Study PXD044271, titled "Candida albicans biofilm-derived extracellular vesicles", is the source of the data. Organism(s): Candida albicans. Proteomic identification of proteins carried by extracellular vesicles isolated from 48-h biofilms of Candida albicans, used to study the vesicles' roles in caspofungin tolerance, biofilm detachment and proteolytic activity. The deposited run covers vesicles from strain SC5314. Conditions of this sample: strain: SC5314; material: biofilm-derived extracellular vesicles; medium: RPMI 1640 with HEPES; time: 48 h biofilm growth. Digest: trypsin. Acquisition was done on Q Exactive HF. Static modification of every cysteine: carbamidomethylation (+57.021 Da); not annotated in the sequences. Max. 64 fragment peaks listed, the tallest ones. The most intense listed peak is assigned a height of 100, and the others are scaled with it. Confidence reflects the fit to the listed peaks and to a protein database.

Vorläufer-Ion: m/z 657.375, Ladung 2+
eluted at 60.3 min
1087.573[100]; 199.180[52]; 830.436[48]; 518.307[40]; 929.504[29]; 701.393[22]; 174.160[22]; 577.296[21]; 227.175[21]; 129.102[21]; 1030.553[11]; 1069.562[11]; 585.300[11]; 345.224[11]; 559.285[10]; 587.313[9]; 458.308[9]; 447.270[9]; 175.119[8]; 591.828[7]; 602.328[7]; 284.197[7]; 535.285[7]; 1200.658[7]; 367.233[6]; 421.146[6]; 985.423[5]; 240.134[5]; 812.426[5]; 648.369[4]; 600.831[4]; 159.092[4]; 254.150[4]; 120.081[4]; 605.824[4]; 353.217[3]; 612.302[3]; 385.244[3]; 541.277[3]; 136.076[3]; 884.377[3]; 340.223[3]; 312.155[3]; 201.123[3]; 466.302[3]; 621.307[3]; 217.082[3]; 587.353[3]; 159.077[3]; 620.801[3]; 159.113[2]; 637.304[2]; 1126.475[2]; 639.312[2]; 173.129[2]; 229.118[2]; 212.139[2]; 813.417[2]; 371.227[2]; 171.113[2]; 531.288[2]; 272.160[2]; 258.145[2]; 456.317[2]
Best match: LLGTVENELGIR
Estimated probability: 99%
Elemental formula: C57H100N16O19
Calculated mass: 1312.7351 Da
Matched intensity: 65%
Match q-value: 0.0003
Precursor neutral mass: 1312.735 Da
Order not shown by the fragments: G10-I11
Labelled peaks:
159.077 int. GT
171.113 int. LG
173.129 int. TV-CO
175.119 y1
199.180 a2
201.123 int. TV
227.175 b2
229.118 int. VE
240.134 int. GTV-H2O
254.150 int. LGT-H2O
258.145 int. GTV
272.160 int. LGT
284.197 b3
345.224 y3
367.233 b4-H2O
371.227 int. LGTV
385.244 b4
458.308 y4
466.302 b5-H2O
535.285 y10-H2O++
587.353 y5
591.828 y11-H2O++
600.831 y11++
648.369 parent-H2O++
701.393 y6
812.426 y7-H2O
813.417 y7-NH3
830.436 y7
929.504 y8
1030.553 y9
1069.562 y10-H2O
1087.573 y10
1200.658 y11